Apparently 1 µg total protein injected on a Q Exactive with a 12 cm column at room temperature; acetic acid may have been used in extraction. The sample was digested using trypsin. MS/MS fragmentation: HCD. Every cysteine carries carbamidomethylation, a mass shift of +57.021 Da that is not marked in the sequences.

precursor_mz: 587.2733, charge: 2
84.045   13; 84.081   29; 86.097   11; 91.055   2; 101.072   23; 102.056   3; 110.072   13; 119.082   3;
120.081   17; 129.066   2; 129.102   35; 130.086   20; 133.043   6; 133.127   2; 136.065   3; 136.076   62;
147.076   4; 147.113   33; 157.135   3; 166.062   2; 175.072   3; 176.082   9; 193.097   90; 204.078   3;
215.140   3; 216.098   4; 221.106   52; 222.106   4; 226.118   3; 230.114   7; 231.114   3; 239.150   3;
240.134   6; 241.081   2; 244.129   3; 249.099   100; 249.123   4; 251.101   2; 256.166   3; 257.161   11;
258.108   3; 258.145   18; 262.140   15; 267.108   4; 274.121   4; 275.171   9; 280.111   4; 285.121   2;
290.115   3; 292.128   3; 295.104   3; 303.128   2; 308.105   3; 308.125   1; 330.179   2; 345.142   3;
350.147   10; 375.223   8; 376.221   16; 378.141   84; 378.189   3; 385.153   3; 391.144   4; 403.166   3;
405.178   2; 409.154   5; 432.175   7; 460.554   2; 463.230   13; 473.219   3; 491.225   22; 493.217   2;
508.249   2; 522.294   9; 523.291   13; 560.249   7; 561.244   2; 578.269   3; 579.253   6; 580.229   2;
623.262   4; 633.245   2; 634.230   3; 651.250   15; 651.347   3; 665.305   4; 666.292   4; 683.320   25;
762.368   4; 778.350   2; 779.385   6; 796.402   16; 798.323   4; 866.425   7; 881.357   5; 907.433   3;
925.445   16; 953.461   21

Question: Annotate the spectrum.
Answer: 147.113 is y1+ +K | 262.140 is y2+ +D | 375.223 is y3+ +I | 522.294 is y4+ +F | 779.385 is y6+ +QE | 866.425 is y7+ +S | 953.461 is y8+ +S | 308.125 is b3+ +GYS | 129.102 is y1-H2O+ | 130.086 is y1-NH3+ | 244.129 is y2-H2O+ | 762.368 is y6-NH3+ | 290.115 is b3-H2O+ | 193.097 is a2+ | 578.269 is precursor-H2O++ | 285.121 is internal SSQ-H2O | 303.128 is internal SSQ | 345.142 is internal SQE | 405.178 is internal QEF | 432.175 is internal SSQE | 84.045 is immonium E-H2O | 84.081 is immonium K-NH3 | 86.097 is immonium L/I | 101.072 is immonium Q | 102.056 is immonium E | 120.081 is immonium F | 136.076 is immonium Y

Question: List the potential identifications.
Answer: GYSSQEFIDK
Estimated confidence: 0.90